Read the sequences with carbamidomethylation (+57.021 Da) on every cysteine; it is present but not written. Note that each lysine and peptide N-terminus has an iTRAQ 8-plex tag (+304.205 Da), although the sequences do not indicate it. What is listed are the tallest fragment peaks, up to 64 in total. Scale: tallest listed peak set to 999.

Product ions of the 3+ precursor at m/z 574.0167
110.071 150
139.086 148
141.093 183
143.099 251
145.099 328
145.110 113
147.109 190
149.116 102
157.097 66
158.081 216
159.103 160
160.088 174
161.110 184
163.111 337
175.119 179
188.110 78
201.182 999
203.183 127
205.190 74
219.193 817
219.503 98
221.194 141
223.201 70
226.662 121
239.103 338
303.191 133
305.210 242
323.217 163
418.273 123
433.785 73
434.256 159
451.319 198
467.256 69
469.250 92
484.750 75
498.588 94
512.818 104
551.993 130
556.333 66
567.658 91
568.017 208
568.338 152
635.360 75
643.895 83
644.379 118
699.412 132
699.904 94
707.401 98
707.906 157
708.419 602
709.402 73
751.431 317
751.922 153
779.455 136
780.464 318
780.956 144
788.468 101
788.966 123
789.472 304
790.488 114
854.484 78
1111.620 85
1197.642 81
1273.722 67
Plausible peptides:
- EKGTSSAK	strong
Mods: only the fixed ones
Chemical formula: C53[13C]21H130N19[15N]3O23
Calculated mass: 1719.0295 Da
Precursor error: -0.7 ppm
Explained intensity: 12%
Bonds covered: 5 of 7
Protein match: Alpha-taxilin (C7M84_023525, A0A423U3L3)
Position in protein: 541-548
Protein's organism: Penaeus vannamei
Peak annotations: 451.319: y1 +K, 854.484: y6, 643.895: y7^2 +K, 434.256: b1 +E, 433.785: b2^2 +K, 512.818: b4^2 +GT, 556.333: b5^2 +S, 635.360: b7^2 +SA, 779.455: y5-H2O, 568.017: prec-H2O^3, 568.338: prec-NH3^3

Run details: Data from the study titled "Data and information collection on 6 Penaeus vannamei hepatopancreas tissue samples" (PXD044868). Organism: Penaeus vannamei. The sample: material: hepatopancreas; treatment: white spot syndrome virus infection; time: 12 h post infection. Digested with trypsin. Recorded on Q Exactive HF.